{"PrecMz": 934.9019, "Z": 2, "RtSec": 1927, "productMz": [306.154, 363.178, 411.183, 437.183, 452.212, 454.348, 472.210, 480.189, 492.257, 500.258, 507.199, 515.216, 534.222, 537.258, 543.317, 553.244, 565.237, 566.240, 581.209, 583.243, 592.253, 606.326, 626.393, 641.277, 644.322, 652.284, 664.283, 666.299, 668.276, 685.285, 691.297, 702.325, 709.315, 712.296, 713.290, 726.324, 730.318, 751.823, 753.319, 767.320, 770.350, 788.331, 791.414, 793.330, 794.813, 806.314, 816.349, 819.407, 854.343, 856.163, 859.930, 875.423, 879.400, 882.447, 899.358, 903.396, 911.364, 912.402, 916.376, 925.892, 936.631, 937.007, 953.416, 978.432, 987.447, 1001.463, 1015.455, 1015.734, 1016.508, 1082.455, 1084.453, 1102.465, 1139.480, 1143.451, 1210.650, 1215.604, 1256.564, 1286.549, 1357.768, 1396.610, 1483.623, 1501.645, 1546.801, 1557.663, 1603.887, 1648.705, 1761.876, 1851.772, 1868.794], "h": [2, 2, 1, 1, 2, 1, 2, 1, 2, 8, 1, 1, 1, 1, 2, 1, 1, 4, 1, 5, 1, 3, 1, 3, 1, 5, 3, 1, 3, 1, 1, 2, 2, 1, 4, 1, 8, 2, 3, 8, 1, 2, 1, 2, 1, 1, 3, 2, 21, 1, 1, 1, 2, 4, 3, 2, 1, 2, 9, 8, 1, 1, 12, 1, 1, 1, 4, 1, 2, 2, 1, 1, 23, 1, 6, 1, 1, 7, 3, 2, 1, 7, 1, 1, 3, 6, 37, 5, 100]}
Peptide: GYFSQFGEVSDC[+57.0215]SVMR - 0.99
PTMs: carbamidomethylation on C12 | Elemental formula: C80H117N21O27S2 | Monoisotopic mass: 1867.7869 Da | Share of listed intensity explained: 62% | Taxon: Periconia digitata | Neutral mass: 1867.789 Da | Order not fixed by the main ion series: G1-Y2, S4-Q5, S13-V14, M15-R16
Peak identities:
m/z 306.15: y2
m/z 437.18: b4-H2O
m/z 492.26: y4
m/z 565.24: b5-H2O
m/z 583.24: b5
m/z 652.28: y5
m/z 702.33: a6
m/z 712.30: b6-H2O
m/z 713.29: b6-NH3
m/z 730.32: b6
m/z 767.32: y6
m/z 816.35: y14-NH3++
m/z 854.34: y7
m/z 899.36: b8-NH3
m/z 916.38: b8
m/z 925.89: precursor-H2O++
m/z 953.42: y8
m/z 987.45: a9
m/z 1015.46: b9
m/z 1082.46: y9
m/z 1084.45: b10-H2O
m/z 1102.47: b10
m/z 1139.48: y10
m/z 1286.55: y11
m/z 1396.61: y12-H2O
m/z 1483.62: y13-H2O
m/z 1501.65: y13
m/z 1648.71: y14
m/z 1868.79: precursor

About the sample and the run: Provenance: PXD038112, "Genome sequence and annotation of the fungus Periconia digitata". Origin (species): Periconia digitata. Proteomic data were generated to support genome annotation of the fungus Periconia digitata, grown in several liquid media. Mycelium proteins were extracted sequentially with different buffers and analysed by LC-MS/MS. Recorded for this sample: strain: Y3 (CNCM I-4278); material: mycelium. The peptides come from proteins digested with trypsin. Instrument = timsTOF Pro.